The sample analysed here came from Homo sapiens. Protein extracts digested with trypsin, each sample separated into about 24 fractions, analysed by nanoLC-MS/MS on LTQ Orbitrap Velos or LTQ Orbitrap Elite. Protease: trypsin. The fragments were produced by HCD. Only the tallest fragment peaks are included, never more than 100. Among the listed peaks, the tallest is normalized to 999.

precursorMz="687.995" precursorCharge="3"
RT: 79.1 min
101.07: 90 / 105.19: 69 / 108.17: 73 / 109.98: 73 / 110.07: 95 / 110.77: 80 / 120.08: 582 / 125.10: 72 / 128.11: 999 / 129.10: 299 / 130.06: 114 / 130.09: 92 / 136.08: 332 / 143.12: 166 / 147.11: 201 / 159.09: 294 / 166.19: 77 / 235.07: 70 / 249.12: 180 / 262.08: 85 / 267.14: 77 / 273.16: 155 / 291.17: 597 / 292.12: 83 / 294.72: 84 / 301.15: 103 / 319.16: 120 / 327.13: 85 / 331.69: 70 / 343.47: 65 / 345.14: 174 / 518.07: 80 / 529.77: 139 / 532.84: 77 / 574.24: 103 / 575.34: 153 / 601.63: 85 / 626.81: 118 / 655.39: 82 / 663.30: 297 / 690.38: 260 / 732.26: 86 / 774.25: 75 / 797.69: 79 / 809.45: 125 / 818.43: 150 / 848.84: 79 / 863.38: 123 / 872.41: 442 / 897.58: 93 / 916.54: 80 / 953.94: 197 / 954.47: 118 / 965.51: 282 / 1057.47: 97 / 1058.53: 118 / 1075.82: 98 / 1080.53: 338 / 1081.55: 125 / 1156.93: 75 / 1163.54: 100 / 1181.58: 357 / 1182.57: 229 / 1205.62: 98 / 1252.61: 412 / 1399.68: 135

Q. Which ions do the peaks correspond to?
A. 147.11 (y1); 575.34 (y6); 690.38 (y7); 818.43 (y8); 965.51 (y9); 1080.53 (y10); 1181.58 (y11); 1252.61 (y12); 626.81 (y12++); 1399.68 (y13); 872.41 (y17++); 953.94 (y18++); 319.16 (b2); 663.30 (b6); 129.10 (y1-H2O); 130.09 (y1-NH3); 301.15 (b2-H2O); 863.38 (b8-H2O); 128.11 (a1); 291.17 (a2); 345.14 (internal-GSEA); 101.07 (imm. Q); 120.08 (imm. F); 136.08 (imm. Y)

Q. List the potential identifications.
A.
#1 [Acetyl]-LYGSEAFATDFQDSAAAKK (near certain, 99%)